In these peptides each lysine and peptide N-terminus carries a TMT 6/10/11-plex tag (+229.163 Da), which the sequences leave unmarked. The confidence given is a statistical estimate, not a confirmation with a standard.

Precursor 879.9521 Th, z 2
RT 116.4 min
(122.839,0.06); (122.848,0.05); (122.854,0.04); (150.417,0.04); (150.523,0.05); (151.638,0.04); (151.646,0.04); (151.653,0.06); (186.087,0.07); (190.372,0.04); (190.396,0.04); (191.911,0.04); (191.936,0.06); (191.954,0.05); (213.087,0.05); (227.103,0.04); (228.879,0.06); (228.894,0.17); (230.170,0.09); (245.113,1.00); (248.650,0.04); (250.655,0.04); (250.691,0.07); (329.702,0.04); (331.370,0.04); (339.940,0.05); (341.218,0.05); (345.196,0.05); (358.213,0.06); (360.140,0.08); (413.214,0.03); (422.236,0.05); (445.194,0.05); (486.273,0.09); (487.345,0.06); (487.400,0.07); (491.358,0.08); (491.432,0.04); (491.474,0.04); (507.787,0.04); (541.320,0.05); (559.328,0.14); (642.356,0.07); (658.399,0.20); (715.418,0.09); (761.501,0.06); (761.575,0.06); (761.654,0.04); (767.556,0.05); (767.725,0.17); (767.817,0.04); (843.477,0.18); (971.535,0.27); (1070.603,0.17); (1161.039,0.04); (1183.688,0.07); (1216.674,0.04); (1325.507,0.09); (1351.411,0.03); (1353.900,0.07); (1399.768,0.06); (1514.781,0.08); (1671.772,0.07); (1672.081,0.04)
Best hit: DLTVGQQVITDDPE (prob. 0.99)
Calculated monoisotopic mass: 1757.8886 Da | Precursor mass error: +0.6 ppm | Matched intensity: 53% | Bond coverage: 10 of 13 | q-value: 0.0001 | Taxon: Lacticaseibacillus rhamnosus | Residues the ladder does not order: L2-T3, T10-D11, P13-E14
Identified fragments:
(122.839,0.06) ?; (122.848,0.05) ?; (122.854,0.04) ?; (150.417,0.04) ?; (150.523,0.05) ?; (151.638,0.04) ?; (151.646,0.04) ?; (151.653,0.06) ?; (186.087,0.07) int. GQ; (190.372,0.04) ?; (190.396,0.04) ?; (191.911,0.04) ?; (191.936,0.06) ?; (191.954,0.05) ?; (213.087,0.05) int. DP; (227.103,0.04) y2-H2O; (228.879,0.06) ?; (228.894,0.17) ?; (230.170,0.09) cleaved tag; (245.113,1.00) y2; (248.650,0.04) ?; (250.655,0.04) ?; (250.691,0.07) ?; (329.702,0.04) ?; (331.370,0.04) ?; (339.940,0.05) ?; (341.218,0.05) int. QVI; (345.196,0.05) b1; (358.213,0.06) ?; (360.140,0.08) y3; (413.214,0.03) int. VGQQ; (422.236,0.05) ?; (445.194,0.05) int. ITDD; (486.273,0.09) ?; (487.345,0.06) ?; (487.400,0.07) ?; (491.358,0.08) ?; (491.432,0.04) ?; (491.474,0.04) ?; (507.787,0.04) ?; (541.320,0.05) b3-H2O; (559.328,0.14) b3; (642.356,0.07) ?; (658.399,0.20) b4; (715.418,0.09) b5; (761.501,0.06) ?; (761.575,0.06) ?; (761.654,0.04) ?; (767.556,0.05) ?; (767.725,0.17) ?; (767.817,0.04) ?; (843.477,0.18) b6; (971.535,0.27) b7; (1070.603,0.17) b8; (1161.039,0.04) ?; (1183.688,0.07) b9; (1216.674,0.04) ?; (1325.507,0.09) ?; (1351.411,0.03) ?; (1353.900,0.07) ?; (1399.768,0.06) b11; (1514.781,0.08) b12; (1671.772,0.07) ?; (1672.081,0.04) ?

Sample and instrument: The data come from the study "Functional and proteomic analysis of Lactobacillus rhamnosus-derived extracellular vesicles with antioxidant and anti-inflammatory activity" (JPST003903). Species of origin: Lacticaseibacillus rhamnosus. Experimental condition: strain: BS-Pro-8 (KCTC 15876BP); material: bacterial vesicles (extracellular vesicles and cell-derived vesicles, pooled); method: TMT 6-plex, nano-LC C18, Orbitrap Exploris 480; tmt channels: extracellular vesicles and cell-derived vesicles. enzyme=trypsin. Peptide fragmentation: HCD.